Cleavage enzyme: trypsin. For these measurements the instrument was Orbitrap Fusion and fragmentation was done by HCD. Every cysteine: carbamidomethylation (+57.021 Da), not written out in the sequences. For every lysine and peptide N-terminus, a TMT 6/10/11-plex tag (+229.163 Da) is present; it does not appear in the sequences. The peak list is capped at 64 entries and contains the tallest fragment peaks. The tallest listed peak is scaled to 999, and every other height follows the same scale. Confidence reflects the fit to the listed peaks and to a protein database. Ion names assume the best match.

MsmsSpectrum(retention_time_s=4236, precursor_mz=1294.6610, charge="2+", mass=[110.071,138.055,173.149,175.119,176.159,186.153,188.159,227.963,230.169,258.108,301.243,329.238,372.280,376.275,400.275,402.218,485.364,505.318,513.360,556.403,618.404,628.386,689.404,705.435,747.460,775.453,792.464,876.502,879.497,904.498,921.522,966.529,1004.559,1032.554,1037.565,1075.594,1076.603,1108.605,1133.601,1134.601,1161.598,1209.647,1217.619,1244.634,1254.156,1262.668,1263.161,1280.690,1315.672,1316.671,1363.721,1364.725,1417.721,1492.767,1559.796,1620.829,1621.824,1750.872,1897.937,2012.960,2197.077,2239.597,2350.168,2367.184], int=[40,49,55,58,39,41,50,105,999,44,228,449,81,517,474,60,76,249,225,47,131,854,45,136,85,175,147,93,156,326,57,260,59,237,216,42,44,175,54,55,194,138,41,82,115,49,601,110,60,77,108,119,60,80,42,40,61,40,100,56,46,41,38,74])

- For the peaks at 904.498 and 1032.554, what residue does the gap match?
  The two peaks differ by 128.056; this matches glutamine (Q), residue mass 128.059.

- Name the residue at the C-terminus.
  Residue: lysine (K).

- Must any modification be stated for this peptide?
  Yes. Reportable: oxidation on M9.

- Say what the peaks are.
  {"whole tag": 230.169, "b4": 628.386, "y1": 376.275, "b2": 400.275, "b1": 329.238, "b6": 904.498, "y7": 966.529, "y2": 505.318, "b7": 1032.554, "a1": 301.243, "b3": 513.360, "y8": 1037.565, "b8": 1161.598, "b5": 775.453, "y9": 1108.605, "y6": 879.497, "y5": 792.464, "y10": 1209.647, "y4": 705.435, "y3": 618.404, "y12-CH4SO M+1": 1364.725, "y11": 1280.690, "y12-CH4SO": 1363.721, "a6": 876.502, "a5": 747.460, "b9-CH4SO": 1244.634, "a2": 372.280, "y13-CH4SO": 1492.767, "b10-CH4SO M+1": 1316.671, "a3": 485.364, "y14-CH4SO M+1": 1621.824, "b10-CH4SO": 1315.672, "a7": 1004.559, "a8 M+1": 1134.601, "a8": 1133.601, "y11-H2O": 1262.668, "internal EQ": 258.108, "y14-CH4SO": 1620.829}

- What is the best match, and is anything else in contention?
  {"VALDFEQEM[Oxidation]ATAASSSSLEK": "almost certain"}

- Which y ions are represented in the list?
  y1, y2, y3, y4, y5, y6, y7, y8, y9, y10 and y11.